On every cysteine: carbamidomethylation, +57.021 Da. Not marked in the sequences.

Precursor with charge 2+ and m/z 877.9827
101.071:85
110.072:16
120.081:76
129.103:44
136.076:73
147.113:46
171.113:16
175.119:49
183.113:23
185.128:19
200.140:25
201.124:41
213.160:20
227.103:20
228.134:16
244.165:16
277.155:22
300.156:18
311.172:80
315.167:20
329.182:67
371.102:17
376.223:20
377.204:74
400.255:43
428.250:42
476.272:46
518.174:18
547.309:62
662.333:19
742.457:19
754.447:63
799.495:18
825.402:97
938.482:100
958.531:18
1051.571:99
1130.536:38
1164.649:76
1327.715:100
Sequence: LSQVYIILYDAVTEK
ID confidence: 99%
Theoretical neutral mass: 1753.9502 Da
Precursor error: +0.4 ppm
Intensity explained: 76%
Bond coverage: 12 of 14
Species: Homo sapiens
Observed mass: 1753.951 Da
Order not fixed by the main ion series: L1-S2, T13-E14
Matched peaks:
ion	m/z
y1	147.113
y3	377.204
y4	476.272
y5	547.309
y6	662.333
y7	825.402
y8	938.482
y9	1051.571
y10	1164.649
y11	1327.715
b2	201.124
b3	329.182
b4	428.250
y1-H2O	129.103
b2-H2O	183.113
b3-H2O	311.172
a4	400.255
internal AV	171.113
internal QV-CO	200.140
internal QV	228.134
internal YI	277.155
internal SQV	315.167
internal VYI	376.223
imm(Q)	101.071
imm(Y)	136.076

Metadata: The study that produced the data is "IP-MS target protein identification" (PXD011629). Sample conditions: material: SDS-PAGE gel band of immunoprecipitate; treatment: immunoprecipitation with monoclonal antibody; extract: antibody pull-down, in-gel digest. Digest: trypsin. Tandem mass spectra were obtained by HCD.